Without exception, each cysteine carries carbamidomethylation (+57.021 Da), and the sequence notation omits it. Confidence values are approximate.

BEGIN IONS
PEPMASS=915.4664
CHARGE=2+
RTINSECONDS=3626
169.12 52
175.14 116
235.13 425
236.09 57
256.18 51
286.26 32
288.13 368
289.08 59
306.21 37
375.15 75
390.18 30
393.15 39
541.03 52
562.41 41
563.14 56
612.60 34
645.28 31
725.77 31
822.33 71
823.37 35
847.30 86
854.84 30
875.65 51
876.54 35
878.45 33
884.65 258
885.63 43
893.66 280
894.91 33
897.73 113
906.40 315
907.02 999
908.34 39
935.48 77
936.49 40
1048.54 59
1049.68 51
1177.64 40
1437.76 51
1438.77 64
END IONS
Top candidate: HPASPYEIIFLRDSQG
Estimated probability: 99%
Modified residues: none; Elemental formula: C83H124N22O25; Calculated monoisotopic mass: 1828.9108 Da; Precursor error: +4.1 ppm; Backbone bonds with an ion: 9 of 15; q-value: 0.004; Peptide ends: one end was not made by the enzyme
Peak annotations: 235.13: b2; 288.13: b3-H2O; 306.21: b3; 375.15: b4-H2O; 393.15: b4; 562.41: y5; 822.33: y7; 823.37: y7 iso1; 847.30: y15 2+; 906.40: parent-H2O 2+; 935.48: y8; 936.49: y8 iso1; 1048.54: y9; 1177.64: y10; 1437.76: y12

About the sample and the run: Biological source: Sus scrofa domesticus. Sample conditions: strain: Duroc; material: seminal plasma extracellular vesicles; method: nano-LC C18, Orbitrap Fusion Lumos, positive mode, data-dependent acquisition. The digestion used trypsin. Method used for fragmentation: HCD. Fragments were measured at unit resolution, so match them within 0.5 m/z.